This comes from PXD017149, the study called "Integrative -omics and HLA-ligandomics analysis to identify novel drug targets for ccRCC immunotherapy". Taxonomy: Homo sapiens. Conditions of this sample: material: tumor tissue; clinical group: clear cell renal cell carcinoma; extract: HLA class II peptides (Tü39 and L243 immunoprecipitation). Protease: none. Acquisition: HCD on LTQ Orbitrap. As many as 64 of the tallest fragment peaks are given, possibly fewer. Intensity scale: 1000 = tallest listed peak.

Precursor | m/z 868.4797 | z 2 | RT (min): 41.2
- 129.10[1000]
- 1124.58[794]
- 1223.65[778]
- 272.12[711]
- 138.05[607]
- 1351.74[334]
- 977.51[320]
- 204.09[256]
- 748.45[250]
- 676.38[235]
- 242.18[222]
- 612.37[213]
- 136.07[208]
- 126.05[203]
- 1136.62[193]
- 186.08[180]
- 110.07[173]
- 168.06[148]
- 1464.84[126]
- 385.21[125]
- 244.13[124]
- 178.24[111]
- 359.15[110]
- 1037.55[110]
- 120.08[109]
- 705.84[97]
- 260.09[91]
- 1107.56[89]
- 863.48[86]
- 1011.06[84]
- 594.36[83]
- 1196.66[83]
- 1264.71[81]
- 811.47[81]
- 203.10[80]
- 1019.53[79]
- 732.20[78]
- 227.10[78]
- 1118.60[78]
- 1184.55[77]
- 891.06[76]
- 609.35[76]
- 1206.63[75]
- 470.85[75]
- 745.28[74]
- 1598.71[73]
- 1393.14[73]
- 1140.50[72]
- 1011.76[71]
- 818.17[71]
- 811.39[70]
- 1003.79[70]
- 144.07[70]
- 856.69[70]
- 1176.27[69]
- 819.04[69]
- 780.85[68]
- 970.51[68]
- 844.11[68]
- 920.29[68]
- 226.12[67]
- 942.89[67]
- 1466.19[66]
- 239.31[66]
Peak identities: 748.45 (y6), 863.48 (y7), 977.51 (y8), 1124.58 (y9), 1223.65 (y10), 1351.74 (y11), 676.38 (y11(2+)), 1464.84 (y12), 272.12 (b3), 385.21 (b4), 612.37 (b6), 1107.56 (y9-17), 1206.63 (y10-17), 594.36 (b6-18), 244.13 (a3), 242.18 (internal IK), 120.08 (immonium F)
Proposed peptide: DGVIKVFNDMKVRKS (confident, 99%)
PTMs: none
Elemental formula: C76H130N22O22S
Mass error: -0.1 ppm
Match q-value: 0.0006
Organism: Homo sapiens
Residues the ladder does not order: D1-V3, M10-S15